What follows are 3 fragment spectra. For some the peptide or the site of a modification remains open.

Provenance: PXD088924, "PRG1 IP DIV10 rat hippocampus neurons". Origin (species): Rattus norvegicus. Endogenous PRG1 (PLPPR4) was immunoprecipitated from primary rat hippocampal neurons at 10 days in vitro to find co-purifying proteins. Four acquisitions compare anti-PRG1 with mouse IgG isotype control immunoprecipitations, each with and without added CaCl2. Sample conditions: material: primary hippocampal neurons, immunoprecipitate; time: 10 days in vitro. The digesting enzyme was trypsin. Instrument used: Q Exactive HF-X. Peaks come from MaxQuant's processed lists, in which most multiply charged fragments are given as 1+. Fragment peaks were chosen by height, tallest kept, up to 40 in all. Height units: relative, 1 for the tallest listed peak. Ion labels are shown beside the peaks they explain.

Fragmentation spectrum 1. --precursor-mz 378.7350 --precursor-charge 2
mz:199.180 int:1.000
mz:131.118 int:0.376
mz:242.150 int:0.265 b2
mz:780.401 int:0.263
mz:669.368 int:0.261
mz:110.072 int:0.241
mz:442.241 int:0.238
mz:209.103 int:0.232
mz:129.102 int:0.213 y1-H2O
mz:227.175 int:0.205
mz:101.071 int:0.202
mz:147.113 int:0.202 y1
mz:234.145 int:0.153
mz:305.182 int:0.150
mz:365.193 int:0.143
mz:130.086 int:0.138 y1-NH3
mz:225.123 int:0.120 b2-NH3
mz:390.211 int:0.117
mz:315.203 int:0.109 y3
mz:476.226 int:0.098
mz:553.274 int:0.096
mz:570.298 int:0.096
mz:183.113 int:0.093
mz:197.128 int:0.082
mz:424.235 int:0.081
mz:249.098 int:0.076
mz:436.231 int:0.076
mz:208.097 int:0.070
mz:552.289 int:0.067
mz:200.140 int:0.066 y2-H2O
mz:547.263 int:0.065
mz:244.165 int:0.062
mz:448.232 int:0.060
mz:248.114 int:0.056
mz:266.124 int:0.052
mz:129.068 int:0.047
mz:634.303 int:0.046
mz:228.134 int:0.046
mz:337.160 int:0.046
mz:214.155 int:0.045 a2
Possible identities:
1) K(+42.01)AVTPAK [20%]
2) QISLPAK [15%]

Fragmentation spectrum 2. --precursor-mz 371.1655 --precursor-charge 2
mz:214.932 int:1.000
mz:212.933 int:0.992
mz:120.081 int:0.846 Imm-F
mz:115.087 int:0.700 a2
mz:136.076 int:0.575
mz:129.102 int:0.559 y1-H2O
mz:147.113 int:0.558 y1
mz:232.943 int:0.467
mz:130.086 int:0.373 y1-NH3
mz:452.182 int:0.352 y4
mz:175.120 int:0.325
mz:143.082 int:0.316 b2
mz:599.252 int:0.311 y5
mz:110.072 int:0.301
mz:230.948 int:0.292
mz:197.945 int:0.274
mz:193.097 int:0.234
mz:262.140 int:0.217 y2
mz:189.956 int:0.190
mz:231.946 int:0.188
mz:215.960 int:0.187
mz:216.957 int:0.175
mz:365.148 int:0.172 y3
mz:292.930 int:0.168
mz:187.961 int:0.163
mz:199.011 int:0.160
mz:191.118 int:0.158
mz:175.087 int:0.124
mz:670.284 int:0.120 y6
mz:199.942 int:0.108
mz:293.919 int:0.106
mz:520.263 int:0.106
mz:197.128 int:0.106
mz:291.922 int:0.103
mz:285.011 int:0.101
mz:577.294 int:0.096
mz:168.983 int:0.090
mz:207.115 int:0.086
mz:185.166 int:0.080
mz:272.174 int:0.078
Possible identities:
1) AAFSCDK [99%]

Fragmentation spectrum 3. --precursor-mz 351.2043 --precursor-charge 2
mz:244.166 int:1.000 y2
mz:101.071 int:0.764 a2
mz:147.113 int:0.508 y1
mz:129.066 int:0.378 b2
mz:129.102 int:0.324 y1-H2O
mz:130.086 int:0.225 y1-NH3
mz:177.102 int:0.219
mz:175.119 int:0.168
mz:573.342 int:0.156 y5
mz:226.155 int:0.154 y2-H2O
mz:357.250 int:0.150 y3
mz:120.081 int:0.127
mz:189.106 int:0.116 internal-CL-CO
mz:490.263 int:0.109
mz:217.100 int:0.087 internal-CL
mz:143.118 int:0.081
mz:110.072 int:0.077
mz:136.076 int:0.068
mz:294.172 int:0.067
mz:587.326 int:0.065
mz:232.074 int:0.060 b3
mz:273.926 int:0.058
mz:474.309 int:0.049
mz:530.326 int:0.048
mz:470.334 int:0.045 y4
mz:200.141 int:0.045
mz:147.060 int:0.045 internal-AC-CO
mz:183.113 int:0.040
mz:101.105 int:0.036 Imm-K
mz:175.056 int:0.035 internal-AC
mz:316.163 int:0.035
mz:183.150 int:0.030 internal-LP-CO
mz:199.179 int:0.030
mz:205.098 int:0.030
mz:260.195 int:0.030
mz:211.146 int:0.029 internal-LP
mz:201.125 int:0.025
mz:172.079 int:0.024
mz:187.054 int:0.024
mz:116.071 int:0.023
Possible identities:
1) GACLLPK [99%]